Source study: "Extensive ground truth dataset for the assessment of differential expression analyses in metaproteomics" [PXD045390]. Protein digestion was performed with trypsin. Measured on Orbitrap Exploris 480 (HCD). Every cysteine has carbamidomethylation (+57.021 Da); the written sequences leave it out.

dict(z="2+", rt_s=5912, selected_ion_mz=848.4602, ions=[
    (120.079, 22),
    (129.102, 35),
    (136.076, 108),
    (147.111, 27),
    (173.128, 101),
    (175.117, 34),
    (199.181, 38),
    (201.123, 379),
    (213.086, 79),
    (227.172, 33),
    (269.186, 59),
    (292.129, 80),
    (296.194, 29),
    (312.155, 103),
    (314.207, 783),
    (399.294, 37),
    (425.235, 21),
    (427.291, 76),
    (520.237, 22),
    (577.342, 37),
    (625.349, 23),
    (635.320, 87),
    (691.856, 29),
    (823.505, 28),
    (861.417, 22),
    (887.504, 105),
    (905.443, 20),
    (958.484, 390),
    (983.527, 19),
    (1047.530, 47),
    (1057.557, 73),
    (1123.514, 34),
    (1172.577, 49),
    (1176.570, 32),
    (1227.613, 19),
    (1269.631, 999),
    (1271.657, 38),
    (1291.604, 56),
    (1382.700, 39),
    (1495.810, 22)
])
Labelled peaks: y1-H2O (129.102), y1 (147.111), a2 (173.128), b2 (201.123), PD internal (213.086), b3-H2O (296.194), PDV internal (312.155), b3 (314.207), a4 (399.294), b4 (427.291), y12²⁺ (635.320), y13²⁺ (691.856), y9 (958.484), y10 (1057.557), y11 (1172.577), y12 (1269.631), y14 (1495.810)
Best match: SILLPDVPTAQEEGVK
Probability correct: 0.50
Lower-ranked matches: SLLLPDVPTAQEEGVK - 0.50
These differ only by I and L, which have the same mass.
Measured neutral mass: 1694.906 Da